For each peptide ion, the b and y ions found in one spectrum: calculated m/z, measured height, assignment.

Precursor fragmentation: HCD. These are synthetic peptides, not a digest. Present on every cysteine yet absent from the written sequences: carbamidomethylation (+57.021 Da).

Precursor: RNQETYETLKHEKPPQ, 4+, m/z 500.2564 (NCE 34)
147.076 8 y1
200.109 5 b3++
244.129 37 y2
264.630 5 b4++
271.151 29 b2
315.154 5 b5++
341.182 100 y3
368.193 12 y6++
399.210 55 b3
432.240 7 y7++
457.242 3 y11+++
469.277 9 y4
488.782 5 y8++
490.924 1 y12+++
528.253 43 b4
539.306 21 y9++
598.320 8 y5
603.828 25 y10++
629.300 24 b5
685.359 19 y11++
735.378 17 y6
735.883 8 y12++
765.371 1 b12++
792.363 4 b6
800.404 1 y13++
863.473 5 y7
921.406 1 b7
976.557 1 y8
1077.605 1 y9
1206.648 1 y10

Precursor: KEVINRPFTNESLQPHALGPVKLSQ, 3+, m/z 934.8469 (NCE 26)
147.076 48 y1
234.108 18 y2
258.145 8 b2
347.193 15 y3
357.213 13 b3
475.287 25 y4
525.309 10 y10++
573.835 61 y11++
637.864 8 y12++
664.852 9 b11++
708.367 18 b12++
728.430 22 y7
764.910 32 b13++
828.939 100 b14++
841.514 19 y8
912.551 13 y9
945.995 32 b16++
981.513 50 b17++
1038.055 52 b18++
1066.566 26 b19++
1146.663 39 y11
1164.627 72 b21++
1228.674 29 b22++

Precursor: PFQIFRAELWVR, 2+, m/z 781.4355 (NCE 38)
175.119 100 y1
245.128 48 b2
274.187 9 y2
373.187 74 b3
460.267 11 y3
486.271 13 b4
495.264 5 b8++
538.804 5 y8++
551.806 9 b9++
573.351 34 y4
659.375 11 y10++
702.393 10 y5
732.909 8 y11++
773.430 50 y6
789.441 6 b6
860.478 7 b7
989.520 42 b8
1102.604 33 b9
1288.684 27 b10
1387.752 14 b11

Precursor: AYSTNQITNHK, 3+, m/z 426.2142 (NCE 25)
147.113 3 y1
235.108 13 b2
250.135 1 y4++
284.172 5 y2
306.677 1 y5++
322.140 1 b3
370.706 1 y6++
398.215 5 y3
427.728 15 y7++
478.251 13 y8++
499.262 28 y4
521.767 100 y9++
537.230 1 b5
603.299 19 y10++
612.346 16 y5
665.289 2 b6
740.405 6 y6
854.448 10 y7
955.496 1 y8
1042.528 1 y9

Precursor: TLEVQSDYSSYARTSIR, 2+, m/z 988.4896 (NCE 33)
175.119 29 y1
215.139 25 b2
344.182 34 b3
443.250 4 b4
476.283 8 y4
602.309 100 y10++
659.823 2 y11++
767.368 4 y13++
773.368 3 b7
816.902 33 y14++
881.424 8 y15++
937.966 3 y16++
1203.612 9 y10

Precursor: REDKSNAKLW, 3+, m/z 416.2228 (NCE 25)
205.097 62 y1
265.140 4 b4++
286.151 10 b2
308.656 23 b5++
316.182 1 y5++
318.181 16 y2
359.698 6 y6++
365.678 6 b6++
401.178 30 b3
423.745 8 y7++
446.276 10 y3
465.244 73 b8++
481.259 5 y8++
517.313 20 y4
521.786 100 b9++
529.273 30 b4
616.305 4 b5
631.356 11 y5
718.388 7 y6
730.348 2 b6
801.385 6 b7
929.480 1 b8

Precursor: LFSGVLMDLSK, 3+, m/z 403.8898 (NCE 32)
147.113 64 y1
234.145 100 y2
261.160 7 b2
347.229 25 y3
403.228 4 y7++
405.213 43 b4
548.789 25 y10++
863.433 6 b8